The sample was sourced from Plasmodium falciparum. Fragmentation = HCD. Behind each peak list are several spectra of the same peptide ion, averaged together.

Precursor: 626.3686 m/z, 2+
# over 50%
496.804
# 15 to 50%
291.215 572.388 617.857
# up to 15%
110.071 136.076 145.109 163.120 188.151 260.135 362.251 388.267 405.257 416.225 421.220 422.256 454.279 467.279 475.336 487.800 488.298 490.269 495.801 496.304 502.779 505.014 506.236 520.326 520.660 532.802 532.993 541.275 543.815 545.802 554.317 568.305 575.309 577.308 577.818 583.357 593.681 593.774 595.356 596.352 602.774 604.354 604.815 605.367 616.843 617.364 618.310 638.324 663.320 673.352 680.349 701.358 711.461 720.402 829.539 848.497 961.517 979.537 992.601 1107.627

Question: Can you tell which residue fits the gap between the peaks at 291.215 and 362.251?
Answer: The peaks are 71.036 apart, matching alanine (A) with residue mass 71.037.

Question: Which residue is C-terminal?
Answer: It is lysine (K).

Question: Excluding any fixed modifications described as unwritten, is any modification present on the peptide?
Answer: Yes. To report: an iTRAQ 4-plex tag on the N-terminus and an iTRAQ 4-plex tag on K8.

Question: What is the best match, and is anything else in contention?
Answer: (+144.10)-DYTRPLAK(+144.10)
ID confidence: 99%

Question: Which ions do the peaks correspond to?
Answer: y7²⁺ (496.804) | y4 (572.388) | p-NH3²⁺ (617.857) | y1 (291.215) | p-H2O²⁺ (617.364) | b4 (680.349) | y2 (362.251) | intact tag (145.109) | b4-NH3 (663.320) | y7 (992.601) | b3-H2O (506.236) | b1 (260.135) | y5-NH3 (711.461) | b7 (961.517) | y3 (475.336) | int(YTR) (421.220) | y6 (829.539) | imm Y (136.076) | y7-H2O²⁺ isotope (488.298) | y7-H2O²⁺ (487.800)

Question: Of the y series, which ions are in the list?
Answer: y1, y2, y3, y4, y6 and y7.

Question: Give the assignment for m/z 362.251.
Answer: At m/z 362.251: y2, corresponding to the last 2 residues (AK), charge 1+.